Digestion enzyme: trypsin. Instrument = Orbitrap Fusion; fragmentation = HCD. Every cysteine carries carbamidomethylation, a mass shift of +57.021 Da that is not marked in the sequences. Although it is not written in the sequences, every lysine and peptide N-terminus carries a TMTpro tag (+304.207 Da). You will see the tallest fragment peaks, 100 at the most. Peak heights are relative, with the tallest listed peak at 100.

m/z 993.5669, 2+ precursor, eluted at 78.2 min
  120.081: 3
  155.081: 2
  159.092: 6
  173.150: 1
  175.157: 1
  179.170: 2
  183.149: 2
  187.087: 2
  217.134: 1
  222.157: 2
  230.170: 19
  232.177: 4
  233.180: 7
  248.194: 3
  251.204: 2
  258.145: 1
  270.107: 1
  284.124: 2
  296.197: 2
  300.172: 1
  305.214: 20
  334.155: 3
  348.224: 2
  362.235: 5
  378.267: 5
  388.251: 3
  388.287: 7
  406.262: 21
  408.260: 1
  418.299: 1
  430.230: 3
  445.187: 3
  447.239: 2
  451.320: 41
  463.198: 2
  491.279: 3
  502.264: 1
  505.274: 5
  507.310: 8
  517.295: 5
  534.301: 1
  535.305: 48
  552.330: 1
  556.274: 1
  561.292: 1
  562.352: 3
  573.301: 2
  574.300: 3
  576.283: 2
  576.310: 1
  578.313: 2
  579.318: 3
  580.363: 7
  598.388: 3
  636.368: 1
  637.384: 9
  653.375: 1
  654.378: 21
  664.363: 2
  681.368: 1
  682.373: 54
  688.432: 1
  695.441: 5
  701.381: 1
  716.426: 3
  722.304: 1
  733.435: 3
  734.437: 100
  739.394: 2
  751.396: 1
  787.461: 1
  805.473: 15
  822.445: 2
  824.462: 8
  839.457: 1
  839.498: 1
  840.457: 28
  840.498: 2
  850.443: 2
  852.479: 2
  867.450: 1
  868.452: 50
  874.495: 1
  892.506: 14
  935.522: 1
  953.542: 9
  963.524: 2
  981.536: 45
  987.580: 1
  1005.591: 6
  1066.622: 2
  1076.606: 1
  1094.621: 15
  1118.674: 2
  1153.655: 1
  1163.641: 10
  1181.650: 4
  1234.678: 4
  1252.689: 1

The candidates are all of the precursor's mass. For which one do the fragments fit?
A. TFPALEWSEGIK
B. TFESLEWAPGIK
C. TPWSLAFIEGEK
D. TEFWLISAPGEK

Answer: D
b and y ions matched: 2 for A, 3 for B, 4 for C and 16 for D.

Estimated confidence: 99%
Fragment matches: 451.320: y1; 580.363: y2; 637.384: y3; 734.437: y4; 805.473: y5; 892.506: y6; 1005.591: y7; 1118.674: y8; 406.262: b1; 535.305: b2; 682.373: b3; 868.452: b4; 981.536: b5; 1094.621: b6; 1181.650: b7; 1252.689: b8; 562.352: y2-H2O; 716.426: y4-H2O; 787.461: y5-H2O; 874.495: y6-H2O; 987.580: y7-H2O; 517.295: b2-H2O; 664.363: b3-H2O; 850.443: b4-H2O; 963.524: b5-H2O; 1076.606: b6-H2O; 1163.641: b7-H2O; 1234.678: b8-H2O; 378.267: a1; 507.310: a2; 654.378: a3; 840.457: a4; 953.542: a5; 1066.622: a6; 1153.655: a7; 155.081: internal PG; 284.124: internal PGE; 300.172: internal WL; 334.155: internal FW; 445.187: internal EFW-H2O; 447.239: internal FWL; 463.198: internal EFW; 576.283: internal EFWL; 120.081: imm F; 159.092: imm W; 305.214: whole tag